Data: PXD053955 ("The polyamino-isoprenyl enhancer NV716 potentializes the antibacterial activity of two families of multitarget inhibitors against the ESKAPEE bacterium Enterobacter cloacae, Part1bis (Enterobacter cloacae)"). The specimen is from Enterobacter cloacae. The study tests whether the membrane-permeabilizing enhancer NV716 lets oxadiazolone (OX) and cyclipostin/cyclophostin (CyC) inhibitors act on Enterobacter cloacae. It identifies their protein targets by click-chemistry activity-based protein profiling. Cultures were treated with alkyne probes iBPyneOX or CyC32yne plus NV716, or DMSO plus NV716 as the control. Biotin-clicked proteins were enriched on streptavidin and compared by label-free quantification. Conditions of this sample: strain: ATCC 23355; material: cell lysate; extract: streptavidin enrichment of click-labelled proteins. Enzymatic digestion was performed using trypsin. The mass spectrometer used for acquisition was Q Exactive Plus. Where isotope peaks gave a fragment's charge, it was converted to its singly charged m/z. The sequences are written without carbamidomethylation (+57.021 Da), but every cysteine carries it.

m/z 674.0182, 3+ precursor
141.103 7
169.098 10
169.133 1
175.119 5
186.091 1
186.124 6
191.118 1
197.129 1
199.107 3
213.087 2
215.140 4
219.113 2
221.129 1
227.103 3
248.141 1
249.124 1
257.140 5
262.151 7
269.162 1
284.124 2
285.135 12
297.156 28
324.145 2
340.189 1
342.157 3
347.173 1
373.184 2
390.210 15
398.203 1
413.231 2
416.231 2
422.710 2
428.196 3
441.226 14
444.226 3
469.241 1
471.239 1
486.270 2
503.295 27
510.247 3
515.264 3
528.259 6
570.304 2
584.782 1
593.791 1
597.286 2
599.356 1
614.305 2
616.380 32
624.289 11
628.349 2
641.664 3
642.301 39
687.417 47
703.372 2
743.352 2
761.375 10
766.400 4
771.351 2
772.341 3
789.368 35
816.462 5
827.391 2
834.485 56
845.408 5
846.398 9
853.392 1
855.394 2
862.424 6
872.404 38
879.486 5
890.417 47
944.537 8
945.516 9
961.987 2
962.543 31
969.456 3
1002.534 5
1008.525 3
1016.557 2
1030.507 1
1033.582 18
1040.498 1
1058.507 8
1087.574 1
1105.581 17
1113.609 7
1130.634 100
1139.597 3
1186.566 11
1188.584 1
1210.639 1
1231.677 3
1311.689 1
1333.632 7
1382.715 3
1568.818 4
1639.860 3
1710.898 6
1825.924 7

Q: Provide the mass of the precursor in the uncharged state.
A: Multiplying (m/z − 1.00728) by 3 gives a neutral mass of 2019.033 Da.

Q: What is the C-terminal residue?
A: Arginine, i.e. R.

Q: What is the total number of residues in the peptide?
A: It contains 18 residues.

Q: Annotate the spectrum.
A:
PA-CO internal	141.10
PA internal	169.10
y1	175.12
FA-CO internal	191.12
TP internal	199.11
FA internal	219.11
FT-CO internal	221.13
FT internal	249.12
a2	257.14
y2	262.15
b2	285.14
PAQ internal	297.16
b3-H2O	324.15
b3	342.16
AQF internal	347.17
y3-NH3	373.18
y3	390.21
TPAQ internal	398.20
a4	413.23
b4	441.23
PAQF internal	444.23
y4-NH3	486.27
y4	503.30
b5-H2O	510.25
PAQFA internal	515.26
b5	528.26
b11-H2O++	584.78
b11++	593.79
y5-NH3	599.36
a6	614.31
y5	616.38
b6-H2O	624.29
PAQFAL internal	628.35
b6	642.30
y6	687.42
a7	761.38
b7-H2O	771.35
b7-NH3	772.34
b7	789.37
y7	834.49
a8	862.42
b8-H2O	872.40
b8	890.42
y8-H2O	944.54
y8-NH3	945.52
y8	962.54
b9-H2O	969.46
y9-NH3	1016.56
a10	1030.51
y9	1033.58
b10-H2O	1040.50
b10	1058.51
y10-NH3	1113.61
y10	1130.63
b11	1186.57
y11	1231.68
b12	1333.63

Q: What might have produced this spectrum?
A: HFGVSNFTPAQFALLQSR, probability 0.99

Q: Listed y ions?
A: y1, y2, y3, y4, y5, y6, y7, y8, y9, y10 and y11.

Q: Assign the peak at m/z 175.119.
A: m/z 175.119: y1, the last residue (R), charge 1+.

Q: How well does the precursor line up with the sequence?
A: Theory gives m/z 674.0182; the error is then +0.1 ppm.

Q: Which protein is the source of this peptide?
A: Aldo/keto reductase family oxidoreductase (N5E88_14420, A0A8H9VID8), residues 154 to 171 (not unique: other genes encoding it, 11).